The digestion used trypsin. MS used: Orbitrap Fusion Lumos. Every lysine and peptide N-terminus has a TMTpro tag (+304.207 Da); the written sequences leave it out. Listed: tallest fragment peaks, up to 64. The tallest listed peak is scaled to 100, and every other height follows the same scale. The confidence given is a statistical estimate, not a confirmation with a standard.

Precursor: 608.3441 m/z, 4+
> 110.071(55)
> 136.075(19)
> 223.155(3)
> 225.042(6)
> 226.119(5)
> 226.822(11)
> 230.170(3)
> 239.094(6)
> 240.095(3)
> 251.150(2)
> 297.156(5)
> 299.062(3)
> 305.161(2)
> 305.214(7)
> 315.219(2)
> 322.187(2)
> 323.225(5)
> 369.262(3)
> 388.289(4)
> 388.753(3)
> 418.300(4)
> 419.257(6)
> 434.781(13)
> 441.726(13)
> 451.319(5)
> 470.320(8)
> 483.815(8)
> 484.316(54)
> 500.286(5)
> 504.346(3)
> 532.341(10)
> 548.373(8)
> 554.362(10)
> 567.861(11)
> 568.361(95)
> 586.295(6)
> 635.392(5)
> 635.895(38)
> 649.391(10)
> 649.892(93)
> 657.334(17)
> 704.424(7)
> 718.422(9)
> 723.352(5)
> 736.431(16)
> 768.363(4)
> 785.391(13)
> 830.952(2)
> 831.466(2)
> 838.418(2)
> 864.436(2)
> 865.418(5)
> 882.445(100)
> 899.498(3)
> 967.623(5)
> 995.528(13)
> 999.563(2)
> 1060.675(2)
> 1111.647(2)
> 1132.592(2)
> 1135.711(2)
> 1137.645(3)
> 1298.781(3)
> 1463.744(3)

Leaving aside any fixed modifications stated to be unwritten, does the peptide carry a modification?
No, none.

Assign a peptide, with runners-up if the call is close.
{"KMVPAYHLPQAYTFR": "99%"}

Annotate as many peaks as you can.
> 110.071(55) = H immonium
> 136.075(19) = Y immonium
> 223.155(3) = int HL-CO
> 225.042(6) = n/a
> 226.119(5) = int PQ
> 226.822(11) = n/a
> 230.170(3) = n/a
> 239.094(6) = n/a
> 240.095(3) = n/a
> 251.150(2) = int HL
> 297.156(5) = int PQA
> 299.062(3) = n/a
> 305.161(2) = y2-NH3
> 305.214(7) = tag ion
> 315.219(2) = n/a
> 322.187(2) = y2
> 323.225(5) = n/a
> 369.262(3) = b1^2
> 388.289(4) = n/a
> 388.753(3) = n/a
> 418.300(4) = n/a
> 419.257(6) = n/a
> 434.781(13) = b2^2
> 441.726(13) = y7^2
> 451.319(5) = n/a
> 470.320(8) = n/a
> 483.815(8) = n/a
> 484.316(54) = b3^2
> 500.286(5) = n/a
> 504.346(3) = n/a
> 532.341(10) = n/a
> 548.373(8) = n/a
> 554.362(10) = n/a
> 567.861(11) = n/a
> 568.361(95) = b5^2
> 586.295(6) = y4
> 635.392(5) = n/a
> 635.895(38) = n/a
> 649.391(10) = n/a
> 649.892(93) = b6^2
> 657.334(17) = y5
> 704.424(7) = n/a
> 718.422(9) = b7^2
> 723.352(5) = n/a
> 736.431(16) = n/a
> 768.363(4) = y6-NH3
> 785.391(13) = y6
> 830.952(2) = n/a
> 831.466(2) = n/a
> 838.418(2) = y14-H2O^2
> 864.436(2) = y7-H2O
> 865.418(5) = y7-NH3
> 882.445(100) = y7
> 899.498(3) = n/a
> 967.623(5) = b3
> 995.528(13) = y8
> 999.563(2) = n/a
> 1060.675(2) = n/a
> 1111.647(2) = n/a
> 1132.592(2) = y9
> 1135.711(2) = b5
> 1137.645(3) = n/a
> 1298.781(3) = b6
> 1463.744(3) = y12

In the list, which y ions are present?
y2, y4, y5, y6, y7, y8, y9 and y12.